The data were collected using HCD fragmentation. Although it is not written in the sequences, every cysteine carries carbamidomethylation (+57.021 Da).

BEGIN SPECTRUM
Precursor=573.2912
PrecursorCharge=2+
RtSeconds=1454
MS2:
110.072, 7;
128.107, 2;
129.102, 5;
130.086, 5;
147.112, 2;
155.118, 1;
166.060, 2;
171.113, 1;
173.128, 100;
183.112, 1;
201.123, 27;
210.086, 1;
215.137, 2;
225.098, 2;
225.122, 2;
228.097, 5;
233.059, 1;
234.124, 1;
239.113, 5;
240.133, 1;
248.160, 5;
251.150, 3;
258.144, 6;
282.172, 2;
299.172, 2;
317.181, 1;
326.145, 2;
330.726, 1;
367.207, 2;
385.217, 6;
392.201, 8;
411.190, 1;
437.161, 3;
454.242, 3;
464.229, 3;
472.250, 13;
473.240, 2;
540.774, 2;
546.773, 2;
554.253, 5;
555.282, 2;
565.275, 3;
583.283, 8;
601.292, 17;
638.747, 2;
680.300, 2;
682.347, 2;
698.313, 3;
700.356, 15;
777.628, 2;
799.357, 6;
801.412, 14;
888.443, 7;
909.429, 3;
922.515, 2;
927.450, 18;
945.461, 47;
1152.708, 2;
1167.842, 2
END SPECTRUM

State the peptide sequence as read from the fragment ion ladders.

Precursor neutral mass is 1144.568 Da (m/z 573.2912, charge state 2+).

Reading from the C-terminal end, the y series starts at water plus a proton (19.018):
y1 147.112: +128.094 = K
y2 248.160: +101.048 = T
y3 385.217: +137.057 = H
y4 472.250: +87.033 = S
y5 601.292: +129.042 = a mass that would fit E
y6 700.356: +99.064 = V
y7 801.412: +101.056 = T
y8 888.443: +87.031 = S
y9 945.461: +57.018 = G
Whole peptide (MH+) minus the last y ion: 200.11 = maybe L/I + S, or T + V; order not shown

b-ion ladder, read starting at the N-terminus, from a single proton (1.007):
b2 201.123: +200.116 = maybe L/I + S, or T + V; order not shown
b3 258.144: +57.021 = G

That gives <gap 200.116>GSTV<gap 129.042>SHTK; these steps do not settle the rest.

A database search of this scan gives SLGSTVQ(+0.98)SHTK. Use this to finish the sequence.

200.116 = SL (calculated 200.116)
129.042 = Q(+0.98) (calculated 129.043)
Peptide mass: 1144.572 Da (calculated).

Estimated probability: 99%
Labelled peaks: {"110.072": "imm H", "129.102": "y1-18", "130.086": "y1-17", "147.112": "y1", "171.113": "int. LG", "173.128": "a2", "183.112": "b2-18", "201.123": "b2", "225.098": "int. SH", "239.113": "int. HT", "240.133": "b3-18", "248.160": "y2", "258.144": "b3", "326.145": "int. SHT", "367.207": "y3-18", "385.217": "y3", "392.201": "y7-18^2+", "454.242": "y4-18", "464.229": "y9-18^2+", "472.250": "y4", "583.283": "y5-18", "601.292": "y5", "682.347": "y6-18", "700.356": "y6", "801.412": "y7", "888.443": "y8", "927.450": "y9-18", "945.461": "y9"}